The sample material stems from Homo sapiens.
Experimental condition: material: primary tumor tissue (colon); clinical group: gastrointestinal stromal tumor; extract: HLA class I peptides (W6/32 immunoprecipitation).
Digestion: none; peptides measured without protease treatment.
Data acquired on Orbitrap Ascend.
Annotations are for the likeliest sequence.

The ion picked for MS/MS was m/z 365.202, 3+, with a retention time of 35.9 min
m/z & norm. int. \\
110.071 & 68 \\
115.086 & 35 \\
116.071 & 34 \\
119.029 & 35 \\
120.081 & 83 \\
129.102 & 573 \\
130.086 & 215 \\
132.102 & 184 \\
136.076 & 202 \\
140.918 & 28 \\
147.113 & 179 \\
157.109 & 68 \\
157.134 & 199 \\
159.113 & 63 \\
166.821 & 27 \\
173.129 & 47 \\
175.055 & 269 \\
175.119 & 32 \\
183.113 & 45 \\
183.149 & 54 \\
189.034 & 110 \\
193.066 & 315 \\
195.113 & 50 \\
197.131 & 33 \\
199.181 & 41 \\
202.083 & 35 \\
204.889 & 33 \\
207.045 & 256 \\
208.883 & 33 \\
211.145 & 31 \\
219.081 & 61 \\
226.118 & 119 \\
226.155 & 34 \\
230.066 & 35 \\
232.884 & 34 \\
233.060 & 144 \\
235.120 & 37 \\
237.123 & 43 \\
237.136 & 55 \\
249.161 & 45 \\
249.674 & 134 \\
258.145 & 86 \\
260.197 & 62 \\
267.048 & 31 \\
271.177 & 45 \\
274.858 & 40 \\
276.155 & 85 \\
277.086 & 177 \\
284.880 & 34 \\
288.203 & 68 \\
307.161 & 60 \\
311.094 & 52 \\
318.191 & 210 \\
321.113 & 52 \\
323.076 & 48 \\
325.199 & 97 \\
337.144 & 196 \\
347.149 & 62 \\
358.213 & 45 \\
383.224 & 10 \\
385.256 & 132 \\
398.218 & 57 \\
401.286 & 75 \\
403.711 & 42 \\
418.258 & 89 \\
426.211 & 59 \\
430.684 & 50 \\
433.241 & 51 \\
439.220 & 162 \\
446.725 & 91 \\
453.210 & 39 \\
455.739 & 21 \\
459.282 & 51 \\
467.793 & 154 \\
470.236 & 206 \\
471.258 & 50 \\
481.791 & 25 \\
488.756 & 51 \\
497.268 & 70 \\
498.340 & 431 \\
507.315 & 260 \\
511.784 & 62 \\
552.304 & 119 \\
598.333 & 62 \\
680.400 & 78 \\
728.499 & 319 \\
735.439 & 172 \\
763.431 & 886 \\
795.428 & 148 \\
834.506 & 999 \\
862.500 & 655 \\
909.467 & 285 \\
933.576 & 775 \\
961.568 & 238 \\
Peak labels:
129.102	y1-H2O
130.086	y1-NH3
136.076	imm. Y
147.113	y1
157.134	a2
258.145	y2-H2O
271.177	a3
276.155	y2
398.218	y6²⁺
439.220	y3
446.725	y7-NH3²⁺
511.784	y8²⁺
552.304	y4
680.400	y5
795.428	y6
909.467	y7
Best candidate: ALNDKLYEK, 99%
Mods: none | Molecular formula: C49H80N12O16 | Bond coverage: 8 of 8 | Order not fixed by the main ion series: none
Likely interfering peptide: RPTDKPLRL (3+, m/z 365.89): y1 132.102, y2 288.203, y3 401.286, b4 470.236, y4 498.340, b5 598.333